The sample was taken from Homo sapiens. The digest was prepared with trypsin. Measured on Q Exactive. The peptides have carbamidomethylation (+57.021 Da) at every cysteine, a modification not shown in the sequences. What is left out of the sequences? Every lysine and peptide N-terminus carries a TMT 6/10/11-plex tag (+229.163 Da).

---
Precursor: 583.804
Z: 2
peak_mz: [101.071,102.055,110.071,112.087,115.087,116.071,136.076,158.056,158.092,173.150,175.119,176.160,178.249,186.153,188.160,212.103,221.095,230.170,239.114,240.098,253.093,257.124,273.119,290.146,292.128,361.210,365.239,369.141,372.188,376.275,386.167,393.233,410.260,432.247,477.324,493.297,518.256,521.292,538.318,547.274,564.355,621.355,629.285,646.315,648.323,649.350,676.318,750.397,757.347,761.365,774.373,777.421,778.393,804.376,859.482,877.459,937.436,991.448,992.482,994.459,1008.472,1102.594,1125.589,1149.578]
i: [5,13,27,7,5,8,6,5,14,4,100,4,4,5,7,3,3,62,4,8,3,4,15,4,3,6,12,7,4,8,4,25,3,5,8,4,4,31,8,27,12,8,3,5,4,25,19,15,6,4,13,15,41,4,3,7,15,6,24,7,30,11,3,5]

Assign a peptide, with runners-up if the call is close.
YQQEVDR (almost certain, 99%)

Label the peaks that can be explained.
101.07 → imm(Q)
102.06 → imm(E)
112.09 → imm(R-NH3)
136.08 → imm(Y)
158.09 → y1-NH3
175.12 → y1
230.17 → cleaved tag
257.12 → internal QQ
273.12 → y2-NH3
290.15 → y2
365.24 → a1
372.19 → y3-NH3
386.17 → internal QQE
393.23 → b1
493.30 → a2
518.26 → y4
521.29 → b2
621.36 → a3
629.29 → y5-NH3
646.32 → y5
649.35 → b3
750.40 → a4
757.35 → y6-NH3
761.37 → b4-NH3
774.37 → y6
778.39 → b4
877.46 → b5
992.48 → b6

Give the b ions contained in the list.
b1, b2, b3, b4, b5 and b6.

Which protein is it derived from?
Kinesin-1 heavy chain (KIF5B, P33176), residues 895 to 901 (not unique: other genes encoding it, 2).